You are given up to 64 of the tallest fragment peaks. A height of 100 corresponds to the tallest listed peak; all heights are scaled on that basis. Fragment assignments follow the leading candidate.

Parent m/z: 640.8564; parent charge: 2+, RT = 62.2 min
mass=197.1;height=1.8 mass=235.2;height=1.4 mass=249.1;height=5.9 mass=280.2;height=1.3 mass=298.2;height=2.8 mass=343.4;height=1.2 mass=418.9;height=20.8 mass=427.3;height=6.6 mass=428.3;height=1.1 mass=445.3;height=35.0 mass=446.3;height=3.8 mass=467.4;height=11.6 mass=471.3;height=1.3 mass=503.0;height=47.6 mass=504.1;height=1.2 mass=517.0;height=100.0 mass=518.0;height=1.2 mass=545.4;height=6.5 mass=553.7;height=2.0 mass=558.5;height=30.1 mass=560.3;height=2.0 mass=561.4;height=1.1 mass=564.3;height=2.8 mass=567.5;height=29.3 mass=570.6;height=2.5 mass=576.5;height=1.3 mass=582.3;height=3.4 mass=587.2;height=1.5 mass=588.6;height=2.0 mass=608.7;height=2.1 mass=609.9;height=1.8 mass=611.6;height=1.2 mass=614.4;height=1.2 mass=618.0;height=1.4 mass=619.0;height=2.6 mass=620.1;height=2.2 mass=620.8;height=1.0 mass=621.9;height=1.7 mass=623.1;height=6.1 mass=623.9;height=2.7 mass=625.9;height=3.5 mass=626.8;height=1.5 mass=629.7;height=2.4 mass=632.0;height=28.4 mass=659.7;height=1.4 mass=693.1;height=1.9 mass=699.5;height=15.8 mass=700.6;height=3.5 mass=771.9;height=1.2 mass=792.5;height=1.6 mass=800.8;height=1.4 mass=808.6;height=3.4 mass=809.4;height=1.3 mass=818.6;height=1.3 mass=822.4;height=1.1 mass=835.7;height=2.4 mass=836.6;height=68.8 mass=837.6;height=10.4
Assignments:
249.1: y2
445.3: y4
582.3: y5
570.6: b3
699.5: b4
836.6: b5
418.9: b5^2
467.4: b6^2
517.0: b7^2
567.5: b8^2
427.3: y4-18
564.3: y5-18
558.5: b8-18^2
808.6: a5
632.0: prec-18^2
428.3: y4-18+i
446.3: y4+i
700.6: b4+i
837.6: b5+i
Ranking:
* [TMT6plex]-LQVEHPVTE	very high, 99%
PTMs: a TMT 6/10/11-plex tag on the N-terminus
Formula: C54[13C]4H94N13[15N]O18
Mass error: +0.6 ppm
Explained intensity: 76%
Cleavages seen: 6 of 8
Neutral mass: 1279.698 Da

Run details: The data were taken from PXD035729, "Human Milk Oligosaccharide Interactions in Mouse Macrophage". Sampled organism(s): Mus musculus. Recorded for this sample: strain: RAW 264.7; material: macrophage cells; extract: streptavidin enrichment of probe-crosslinked proteins. Protease: trypsin. The technique used to fragment the peptides was CID. Fragments were measured at unit resolution, so match them within 0.5 m/z.